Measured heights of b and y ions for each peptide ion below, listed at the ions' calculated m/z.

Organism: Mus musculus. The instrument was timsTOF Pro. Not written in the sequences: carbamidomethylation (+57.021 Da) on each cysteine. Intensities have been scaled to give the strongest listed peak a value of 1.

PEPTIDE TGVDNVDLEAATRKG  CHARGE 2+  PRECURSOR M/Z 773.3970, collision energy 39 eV
-----
- 360.235=0.333 "y3"
- 373.172=0.213 "b4"
- 461.283=0.078 "y4"
- 487.215=0.440 "b5"
- 532.320=0.468 "y5"
- 586.283=0.376 "b6"
- 603.357=0.652 "y6"
- 701.310=0.319 "b7"
- 732.400=1.000 "y7"
- 814.394=0.291 "b8"
- 845.484=0.376 "y8"
- 943.437=0.326 "b9"
- 960.511=0.681 "y9"
- 1014.474=0.092 "b10"
- 1059.579=0.142 "y10"
- 1085.511=0.319 "b11"
-----

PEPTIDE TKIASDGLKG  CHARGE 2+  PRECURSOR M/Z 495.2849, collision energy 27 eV
-----
- 343.234=0.403 "b3"
- 374.240=1.000 "y4"
- 489.267=0.571 "y5"
- 501.303=0.571 "b5"
- 576.299=0.766 "y6"
- 647.336=0.714 "y7"
- 760.420=0.974 "y8"
- 786.436=0.273 "b8"
- 888.515=0.701 "y9"
-----

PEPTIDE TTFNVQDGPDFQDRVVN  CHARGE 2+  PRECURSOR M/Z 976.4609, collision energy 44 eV
-----
- 350.171=1.000 "b3"
- 464.214=0.643 "b4"
- 487.299=0.986 "y4"
- 563.282=0.628 "b5"
- 602.326=0.671 "y5"
- 691.341=0.943 "b6"
- 806.368=0.471 "b7"
- 863.389=0.700 "b8"
- 877.453=0.671 "y7"
- 1089.532=0.157 "y9"
-----

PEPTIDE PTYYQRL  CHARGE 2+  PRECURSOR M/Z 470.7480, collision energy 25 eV
-----
- 362.171=0.286 "b3"
- 416.262=0.359 "y3"
- 579.325=0.474 "y4"
- 653.293=0.401 "b5"
- 742.388=1.000 "y5"
- 843.436=0.745 "y6"
-----

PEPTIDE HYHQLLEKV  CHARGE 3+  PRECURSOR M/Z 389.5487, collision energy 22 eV
-----
- 301.130=0.593 "b2"
- 340.169=1.000 "b5^2"
- 365.229=0.920 "y6^2"
- 375.224=0.478 "y3"
- 396.711=0.363 "b6^2"
- 438.188=0.593 "b3"
- 461.233=0.106 "b7^2"
- 488.308=0.779 "y4"
- 515.290=0.708 "y8^2"
- 525.280=0.372 "b8^2"
- 566.247=0.938 "b4"
- 601.392=0.540 "y5"
- 679.331=0.496 "b5"
- 729.451=0.566 "y6"
- 792.415=0.381 "b6"
- 866.509=0.195 "y7"
- 921.458=0.611 "b7"
-----

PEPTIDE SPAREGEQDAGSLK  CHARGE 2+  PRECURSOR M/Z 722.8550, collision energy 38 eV
-----
- 347.229=0.156 "y3"
- 404.250=0.438 "y4"
- 412.230=0.406 "b4"
- 475.287=1.000 "y5"
- 541.273=0.266 "b5"
- 590.314=0.492 "y6"
- 598.294=0.398 "b6"
- 718.373=0.438 "y7"
- 727.337=0.391 "b7"
- 847.416=0.445 "y8"
- 855.396=0.328 "b8"
- 904.437=0.477 "y9"
- 970.422=0.430 "b9"
- 1041.460=0.203 "b10"
- 1098.481=0.172 "b11"
-----